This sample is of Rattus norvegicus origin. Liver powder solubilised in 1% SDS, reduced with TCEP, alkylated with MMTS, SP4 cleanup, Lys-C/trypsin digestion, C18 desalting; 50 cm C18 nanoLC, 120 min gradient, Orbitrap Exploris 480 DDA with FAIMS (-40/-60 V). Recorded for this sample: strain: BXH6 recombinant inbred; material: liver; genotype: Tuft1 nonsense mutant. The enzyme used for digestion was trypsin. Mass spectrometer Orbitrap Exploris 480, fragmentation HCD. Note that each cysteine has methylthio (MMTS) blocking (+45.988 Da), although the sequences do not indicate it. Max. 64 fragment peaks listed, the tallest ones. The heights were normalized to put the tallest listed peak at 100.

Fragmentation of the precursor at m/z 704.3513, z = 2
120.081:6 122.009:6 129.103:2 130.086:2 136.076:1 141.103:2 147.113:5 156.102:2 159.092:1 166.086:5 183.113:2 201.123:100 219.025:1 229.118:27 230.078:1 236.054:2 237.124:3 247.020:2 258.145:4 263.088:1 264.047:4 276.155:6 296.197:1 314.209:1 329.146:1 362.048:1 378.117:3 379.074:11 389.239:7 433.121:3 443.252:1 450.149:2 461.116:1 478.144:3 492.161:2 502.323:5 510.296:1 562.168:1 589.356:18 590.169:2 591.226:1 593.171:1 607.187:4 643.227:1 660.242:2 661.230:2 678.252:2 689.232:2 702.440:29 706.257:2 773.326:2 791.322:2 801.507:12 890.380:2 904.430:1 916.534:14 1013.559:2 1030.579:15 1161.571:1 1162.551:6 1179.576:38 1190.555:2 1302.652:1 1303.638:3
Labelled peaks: {"y1 +K": 147.11, "y2 +E": 276.16, "y3 +L": 389.24, "y4 +L": 502.32, "y5 +S": 589.36, "y6 +L": 702.44, "y7 +V": 801.51, "y8 +D": 916.53, "y9 +N": 1030.58, "y10 +C": 1179.58, "b2 +DI": 229.12, "b3 +C": 378.12, "b4 +N": 492.16, "b5 +D": 607.19, "b6 +V": 706.26, "y1-H2O": 129.10, "y1-NH3": 130.09, "y2-H2O": 258.15, "y9-NH3": 1013.56, "y10-H2O": 1161.57, "y10-NH3": 1162.55, "b6-NH3": 689.23, "a2": 201.12, "int. ND": 230.08, "int. CN-CO": 236.05, "int. IC": 263.09, "int. CN": 264.05, "int. LSL-H2O": 296.20, "int. LSL": 314.21, "int. NDV": 329.15, "int. CND": 379.07, "int. SLLE": 443.25, "int. CNDV": 478.14}
Matches:
1. DICNDVLSLLEK: 99%
Modified residues: only the fixed ones
Chemical formula: C59H102N14O21S2
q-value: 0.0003
Protein match: 14-3-3 protein zeta/delta (Ywhaz, P63102)
Organism: Rattus norvegicus
Observed mass: 1406.688 Da
Residues whose order the peaks leave open: D1-I2